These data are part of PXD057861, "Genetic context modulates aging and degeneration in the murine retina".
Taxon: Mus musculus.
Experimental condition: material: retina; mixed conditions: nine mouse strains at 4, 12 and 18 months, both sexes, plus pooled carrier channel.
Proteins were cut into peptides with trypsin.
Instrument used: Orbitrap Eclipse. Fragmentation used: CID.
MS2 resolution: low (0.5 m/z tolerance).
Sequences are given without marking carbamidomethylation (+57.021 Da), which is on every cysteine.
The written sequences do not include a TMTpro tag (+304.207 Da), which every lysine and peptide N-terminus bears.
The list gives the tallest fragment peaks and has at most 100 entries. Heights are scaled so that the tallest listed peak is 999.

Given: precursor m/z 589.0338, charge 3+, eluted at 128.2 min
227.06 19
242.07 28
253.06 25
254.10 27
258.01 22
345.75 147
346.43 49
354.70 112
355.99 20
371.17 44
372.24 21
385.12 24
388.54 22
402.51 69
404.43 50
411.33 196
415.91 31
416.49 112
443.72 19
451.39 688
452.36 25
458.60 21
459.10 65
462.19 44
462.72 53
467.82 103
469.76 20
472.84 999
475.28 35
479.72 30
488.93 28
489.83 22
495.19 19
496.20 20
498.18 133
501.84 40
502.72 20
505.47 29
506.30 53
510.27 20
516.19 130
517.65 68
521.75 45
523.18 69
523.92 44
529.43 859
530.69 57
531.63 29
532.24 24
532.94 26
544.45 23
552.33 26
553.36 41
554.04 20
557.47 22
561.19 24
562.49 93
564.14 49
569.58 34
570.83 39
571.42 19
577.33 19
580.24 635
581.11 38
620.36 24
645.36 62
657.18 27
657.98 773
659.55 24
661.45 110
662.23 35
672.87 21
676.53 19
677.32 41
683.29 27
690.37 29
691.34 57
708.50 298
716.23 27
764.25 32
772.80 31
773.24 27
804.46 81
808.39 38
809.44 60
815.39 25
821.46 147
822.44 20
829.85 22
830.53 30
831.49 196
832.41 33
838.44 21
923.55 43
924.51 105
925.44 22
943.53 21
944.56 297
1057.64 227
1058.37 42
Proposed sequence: VIQWLLQEK, almost certain, 99%
Modifications: only the fixed ones; Molecular formula: C71[13C]14H139N15[15N]4O20; Error: +0.0 ppm; Matched intensity: 65%; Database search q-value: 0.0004; From protein: Activating transcription factor 7-interacting protein 1 (Atf7ip, Q7TT18); Taxon: Mus musculus; Neutral mass: 1764.080 Da
What each peak is:
354.70 → y3 2+
411.33 → y4 2+
416.49 → b4 2+
451.39 → y1
452.36 → y1 isotope
467.82 → y5 2+
472.84 → b5 2+
529.43 → b6 2+
580.24 → y2
581.11 → y2 isotope
645.36 → b3
657.98 → b8 2+
708.50 → y3
804.46 → y4-NH3
821.46 → y4
822.44 → y4 isotope
831.49 → b4
832.41 → b4 isotope
944.56 → b5
1057.64 → b6